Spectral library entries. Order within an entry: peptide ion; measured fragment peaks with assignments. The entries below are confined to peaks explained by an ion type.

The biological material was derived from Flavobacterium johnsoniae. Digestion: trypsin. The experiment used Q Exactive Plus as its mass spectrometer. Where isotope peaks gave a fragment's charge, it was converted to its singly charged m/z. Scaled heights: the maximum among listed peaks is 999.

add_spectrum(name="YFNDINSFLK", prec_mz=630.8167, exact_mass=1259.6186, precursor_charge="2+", mz_array=[120.081, 129.102, 136.076, 147.112, 283.143, 311.138, 349.150, 407.266, 608.338, 721.419, 836.451, 933.458, 950.491], intensity_array=[453, 74, 999, 79, 740, 103, 37, 37, 128, 131, 93, 53, 584], annotation=["imm. F", "y1-H2O", "imm. Y", "y1", "a2", "b2", "int. NSF", "y3", "y5", "y6", "y7", "y8-NH3", "y8"])
Confidence: high

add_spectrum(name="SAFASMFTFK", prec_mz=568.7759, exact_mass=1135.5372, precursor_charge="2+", mz_array=[84.081, 120.081, 129.102, 131.081, 147.113, 159.076, 191.118, 219.112, 294.181, 306.143, 542.297, 760.371, 831.401], intensity_array=[43, 999, 62, 219, 83, 106, 109, 91, 50, 61, 33, 270, 242], annotation=["imm. K-NH3", "imm. F", "y1-H2O", "a2", "y1", "b2", "int. AF-CO", "int. AF", "y2", "b3", "y4", "y6", "y7"])
Confidence: high